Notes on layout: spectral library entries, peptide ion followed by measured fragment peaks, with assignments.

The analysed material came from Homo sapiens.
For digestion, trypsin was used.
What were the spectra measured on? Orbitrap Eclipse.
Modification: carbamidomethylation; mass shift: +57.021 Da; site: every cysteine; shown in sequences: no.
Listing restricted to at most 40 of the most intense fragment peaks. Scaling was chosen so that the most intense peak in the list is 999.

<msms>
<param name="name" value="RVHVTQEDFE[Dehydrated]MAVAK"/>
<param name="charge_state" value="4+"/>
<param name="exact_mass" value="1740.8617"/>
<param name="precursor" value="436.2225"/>
<masses>181.540 199.144 218.150 255.145 288.174 297.179 317.218 328.129 344.507 352.203 353.838 356.186 361.209 388.255 393.236 417.216 425.730 426.768 464.309 472.288 474.238 483.243 492.304 503.264 519.296 533.775 547.772 556.778 571.356 575.341 593.351 598.296 612.293 630.328 672.403 721.410 725.430 743.440 771.435 965.479</masses>
<heights>25 20 77 25 22 22 48 15 24 45 17 15 57 98 57 17 75 16 27 17 36 141 66 22 79 45 19 17 16 22 35 41 65 86 89 20 17 999 26 18</heights>
<annotation>"" "" "y2" "" "b5-H2O++" "b5++" "y3" "" "" "b6-H2O++" "" "" "b6++" "y4" "b3" "b7-NH3++" "b7++" "" "a4" "" "b8-H2O++" "b8++" "b4" "" "y5" "" "b9-H2O++" "b9++" "" "b5-H2O" "b5" "" "b10++" "y6" "" "b6" "" "" "" "b8"</annotation>
</msms>
Estimated confidence: 0.85

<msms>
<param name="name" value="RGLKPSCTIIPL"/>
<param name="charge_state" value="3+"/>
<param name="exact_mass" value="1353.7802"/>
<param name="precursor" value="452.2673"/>
<masses>166.122 175.119 181.541 183.149 187.144 229.154 327.214 346.194 376.194 382.186 396.229 400.215 421.255 436.742 441.734 446.210 446.585 455.308 461.777 471.271 484.278 484.771 485.269 489.272 490.223 493.283 498.276 507.281 509.313 540.820 549.825 554.817 563.823 568.392 571.740 592.267 628.282 900.469 985.558 1013.553</masses>
<heights>44 23 87 25 40 999 30 41 55 48 63 22 47 43 84 48 43 59 34 35 58 27 58 26 25 299 232 410 30 26 222 82 371 51 35 23 27 28 33 81</heights>
<annotation>"" "" "" "" "" "y2" "b3" "" "" "" "" "b7++" "" "" "b8-H2O++" "" "" "b4" "" "" "" "" "" "" "" "" "b9-H2O++" "b9++" "" "" "" "b10-H2O++" "b10++" "" "" "" "" "b8" "a9" "b9"</annotation>
</msms>
Estimated confidence: 0.99